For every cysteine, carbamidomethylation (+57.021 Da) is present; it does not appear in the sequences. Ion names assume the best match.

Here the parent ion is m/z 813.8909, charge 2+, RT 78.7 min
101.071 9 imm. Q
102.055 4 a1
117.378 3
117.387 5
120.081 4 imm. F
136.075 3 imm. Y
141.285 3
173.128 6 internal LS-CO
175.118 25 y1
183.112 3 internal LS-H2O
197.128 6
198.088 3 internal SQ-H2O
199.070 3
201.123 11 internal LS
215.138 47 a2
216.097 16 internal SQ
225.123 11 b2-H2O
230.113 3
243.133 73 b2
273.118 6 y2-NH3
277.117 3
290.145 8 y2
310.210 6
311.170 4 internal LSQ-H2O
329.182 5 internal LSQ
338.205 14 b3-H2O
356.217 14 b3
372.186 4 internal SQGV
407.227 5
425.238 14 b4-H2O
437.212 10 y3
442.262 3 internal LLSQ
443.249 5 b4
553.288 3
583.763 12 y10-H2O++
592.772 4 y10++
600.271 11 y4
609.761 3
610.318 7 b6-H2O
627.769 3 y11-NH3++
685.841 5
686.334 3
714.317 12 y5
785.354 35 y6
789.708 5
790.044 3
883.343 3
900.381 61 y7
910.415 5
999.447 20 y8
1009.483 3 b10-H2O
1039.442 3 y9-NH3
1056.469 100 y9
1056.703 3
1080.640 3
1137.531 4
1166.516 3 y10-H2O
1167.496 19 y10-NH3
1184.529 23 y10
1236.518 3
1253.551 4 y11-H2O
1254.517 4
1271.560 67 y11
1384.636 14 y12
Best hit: ELLSQGVDANYFDR, almost certain
Modifications: none; Molecular formula: C71H107N19O25; Theoretical neutral mass: 1625.7686 Da; Share of listed intensity explained: 90%; Bonds covered: 12 of 13; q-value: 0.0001; Neutral mass: 1625.767 Da

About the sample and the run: Organism(s): Marchantia polymorpha. Recorded for this sample: run type: fraction series; material: thallus with rhizoids; pooled conditions: Tak-1, Tak-2, Mpfer-1, Mpmri-1; extract: strong cation exchange fractionation; fraction: SCX fraction 6. Digestion enzyme: trypsin. MS/MS on Q Exactive Plus, fragmentation by HCD.